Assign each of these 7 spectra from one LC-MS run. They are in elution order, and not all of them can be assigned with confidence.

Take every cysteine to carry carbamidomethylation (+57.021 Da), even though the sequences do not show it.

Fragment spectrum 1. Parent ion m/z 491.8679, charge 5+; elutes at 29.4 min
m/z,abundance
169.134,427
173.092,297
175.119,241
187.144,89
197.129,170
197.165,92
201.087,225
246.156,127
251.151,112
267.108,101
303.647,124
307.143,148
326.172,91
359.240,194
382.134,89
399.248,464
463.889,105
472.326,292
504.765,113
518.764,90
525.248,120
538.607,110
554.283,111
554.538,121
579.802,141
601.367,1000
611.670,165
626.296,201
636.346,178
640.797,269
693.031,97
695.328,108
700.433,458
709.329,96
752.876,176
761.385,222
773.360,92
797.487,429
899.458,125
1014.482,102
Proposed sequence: KIHEN[Deamidated]EKRLEAGDHPVELLAR
Probability: 0.95
Identified fragments: 601.367 y5; 399.248 y7^2+; 700.433 y6; 797.487 y7; 169.134 internal PV-CO; 173.092 internal EA-CO; 472.326 y4; 175.119 y1; 201.087 internal EA; 761.385 b13^2+; 359.240 y3; 752.876 b13-NH3^2+; 197.129 internal PV; 611.670 y16^3+; 246.156 y2; 303.647 b5-NH3^2+; 251.151 internal IH; 267.108 internal HE; 693.031 y18^3+; 326.172 internal PVE; 382.134 internal HEN[Deamidated]

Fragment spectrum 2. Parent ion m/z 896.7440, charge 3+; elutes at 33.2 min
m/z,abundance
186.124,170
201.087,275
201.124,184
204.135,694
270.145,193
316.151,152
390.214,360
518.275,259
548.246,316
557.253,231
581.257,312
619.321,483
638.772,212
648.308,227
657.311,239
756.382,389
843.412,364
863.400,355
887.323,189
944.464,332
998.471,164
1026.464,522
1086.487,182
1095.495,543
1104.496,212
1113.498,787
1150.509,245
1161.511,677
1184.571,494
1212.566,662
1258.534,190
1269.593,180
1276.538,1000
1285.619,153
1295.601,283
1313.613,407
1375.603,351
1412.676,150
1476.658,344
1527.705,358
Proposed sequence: AEGNSRFTYSVTVDGCTSHTGAWGK
Probability: 0.99
Identified fragments: 1276.538 y12; 1113.498 b10; 204.135 y2; 1161.511 y11; 1212.566 b11; 1095.495 b10-H2O; 1026.464 b9; 1184.571 a11; 619.321 y6; 1313.613 b12; 756.382 y7; 843.412 y8; 390.214 y3; 1527.705 b14; 863.400 b8; 1375.603 y13; 1476.658 y14; 944.464 y9; 548.246 b10-H2O^2+; 581.257 y11^2+; 1295.601 b12-H2O; 201.087 b2; 518.275 y5; 657.311 b12^2+; 557.253 b10^2+; 648.308 b12-H2O^2+; 1104.496 y10; 638.772 y12^2+; 1258.534 y12-H2O; 201.124 internal VT; 1086.487 y10-H2O; 186.124 y2-H2O; 998.471 a9; 1285.619 a12; 316.151 internal TVD; 1412.676 b13

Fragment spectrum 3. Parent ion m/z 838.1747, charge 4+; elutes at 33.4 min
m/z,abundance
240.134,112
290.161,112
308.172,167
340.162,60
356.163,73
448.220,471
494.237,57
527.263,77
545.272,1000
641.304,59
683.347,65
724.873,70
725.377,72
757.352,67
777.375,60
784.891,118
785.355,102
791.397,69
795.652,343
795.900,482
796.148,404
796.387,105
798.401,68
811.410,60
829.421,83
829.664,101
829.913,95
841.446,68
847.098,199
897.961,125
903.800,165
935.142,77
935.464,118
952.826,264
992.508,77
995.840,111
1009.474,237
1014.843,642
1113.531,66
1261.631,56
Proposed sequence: GLHGEFGLPGPAGPRGERGPPGESGAAGPTGPIGSR
Probability: 0.60
Identified fragments: 1014.843 y33^3+; 795.900 y34^4+ isotope; 796.148 y34^4+ 2nd isotope; 795.652 y34^4+; 952.826 y31^3+; 847.098 y28^3+; 308.172 b3; 903.800 y30^3+; 290.161 b3-H2O; 995.840 y32^3+; 841.446 y9; 811.410 b8; 641.304 b6; 494.237 b5; 1261.631 y28-NH3^2+

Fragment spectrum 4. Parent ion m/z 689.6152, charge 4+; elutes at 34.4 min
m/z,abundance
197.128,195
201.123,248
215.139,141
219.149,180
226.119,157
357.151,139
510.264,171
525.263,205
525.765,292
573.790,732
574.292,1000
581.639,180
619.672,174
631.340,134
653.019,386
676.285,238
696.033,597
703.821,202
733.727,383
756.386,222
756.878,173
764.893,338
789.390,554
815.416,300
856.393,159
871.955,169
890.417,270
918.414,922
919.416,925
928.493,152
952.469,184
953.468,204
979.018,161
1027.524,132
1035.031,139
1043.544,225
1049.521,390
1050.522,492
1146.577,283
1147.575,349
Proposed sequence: SLNNQIETLLTPEGSRKNPARTCR
Probability: 0.90
Identified fragments: 574.292 y4-H2O; 696.033 y18^3+; 653.019 y17^3+; 733.727 y19^3+; 764.893 y13^2+; 815.416 y14^2+; 201.123 b2; 1043.544 y18^2+; 756.386 y13-NH3^2+; 581.639 y15^3+; 510.264 y13^3+; 871.955 y15^2+; 979.018 y17^2+; 928.493 y16^2+; 357.151 internal NNQ; 1035.031 y18-NH3^2+

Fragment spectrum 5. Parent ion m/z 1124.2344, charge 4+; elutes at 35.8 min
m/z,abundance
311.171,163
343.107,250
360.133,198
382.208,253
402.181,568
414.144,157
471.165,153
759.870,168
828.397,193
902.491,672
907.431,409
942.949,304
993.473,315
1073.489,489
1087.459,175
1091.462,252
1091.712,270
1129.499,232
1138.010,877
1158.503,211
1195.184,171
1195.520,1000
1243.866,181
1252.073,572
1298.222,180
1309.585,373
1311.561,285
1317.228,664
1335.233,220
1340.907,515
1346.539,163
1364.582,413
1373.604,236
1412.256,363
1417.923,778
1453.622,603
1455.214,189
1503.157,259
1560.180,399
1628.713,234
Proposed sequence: IQCAAGYEQSEHNVCQDIDECTAGTHNCRADQVCINLR as its M+1 isotope
Probability: 0.80
Other contenders: IQCAAGYEQ[Deamidated]SEHNVCQDIDECTAGTHNCRADQVCINLR (0.10)
Identified fragments, taking the likeliest candidate: 1195.520 y20^2+; 1138.010 y19^2+; 1417.923 y36^3+; 902.491 y7; 1317.228 y33^3+; 1453.622 y24^2+; 1252.073 y21^2+; 402.181 b3; 1340.907 y34^3+; 1073.489 y18^2+; 907.431 y15^2+; 1560.180 y26^2+; 1309.585 y22^2+; 993.473 y17^2+; 942.949 y16^2+; 1503.157 y25^2+; 1373.604 y23^2+; 1628.713 y27^2+; 1129.499 y19-NH3^2+; 360.133 internal QCA; 828.397 y13^2+; 1243.866 y31^3+; 1298.222 y32^3+; 759.870 y12^2+

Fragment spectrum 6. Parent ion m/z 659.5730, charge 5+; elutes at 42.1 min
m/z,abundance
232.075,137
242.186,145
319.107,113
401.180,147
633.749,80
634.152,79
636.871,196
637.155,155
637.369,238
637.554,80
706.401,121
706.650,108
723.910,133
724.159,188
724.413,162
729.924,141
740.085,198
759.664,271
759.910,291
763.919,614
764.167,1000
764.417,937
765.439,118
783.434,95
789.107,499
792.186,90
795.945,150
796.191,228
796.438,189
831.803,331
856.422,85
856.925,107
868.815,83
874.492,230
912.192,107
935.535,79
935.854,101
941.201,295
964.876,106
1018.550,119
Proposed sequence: LKCASLQKFGERAFKAWAVARLSQRFPK
Probability: 0.90
Identified fragments: 789.107 y20^3+; 831.803 y21^3+; 941.201 y24^3+; 874.492 y22^3+; 740.085 y19^3+; 242.186 b2; 729.924 y12^2+; 765.439 y13^2+; 319.107 internal CAS; 912.192 y23^3+; 964.876 y25^3+

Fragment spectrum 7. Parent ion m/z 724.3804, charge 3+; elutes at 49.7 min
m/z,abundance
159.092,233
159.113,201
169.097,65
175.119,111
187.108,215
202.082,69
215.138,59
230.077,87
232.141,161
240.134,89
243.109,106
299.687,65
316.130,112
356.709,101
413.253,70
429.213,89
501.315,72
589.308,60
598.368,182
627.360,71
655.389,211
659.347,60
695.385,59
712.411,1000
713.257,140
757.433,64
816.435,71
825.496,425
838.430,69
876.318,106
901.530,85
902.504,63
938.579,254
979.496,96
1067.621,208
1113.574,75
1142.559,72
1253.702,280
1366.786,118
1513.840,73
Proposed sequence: VSNDNQFLWELIGGPPKTR
Probability: 0.99
Identified fragments: 712.411 y7; 825.496 y8; 1253.702 y11; 938.579 y9; 159.092 imm. W; 187.108 b2; 655.389 y6; 1067.621 y10; 159.113 a2; 598.368 y5; 1366.786 y12; 316.130 internal WE; 175.119 y1; 243.109 internal NQ; 356.709 y7^2+; 429.213 internal LWE; 230.077 internal ND; 501.315 y4; 627.360 y11^2+; 413.253 y8^2+; 202.082 internal SN; 299.687 y5^2+; 169.097 b2-H2O; 757.433 y13^2+; 695.385 y7-NH3

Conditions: Source organism: Homo sapiens. Conditioned medium fractionated with 30 kDa and 3 kDa spin filters; cell lysate short SDS-PAGE and in-gel digestion; nanoUPLC C18 reversed phase coupled to a Q Exactive Plus, positive mode, top-12 HCD, label-free. Sample details: strain: primary adipose-derived stem cells; medium: StemPro E8 serum- and albumin-free medium; time: 24 h preconditioning; method: nanoUPLC C18 reversed phase, Q Exactive Plus, positive mode, label-free. Digestion protease: trypsin. How were the ions fragmented? By HCD.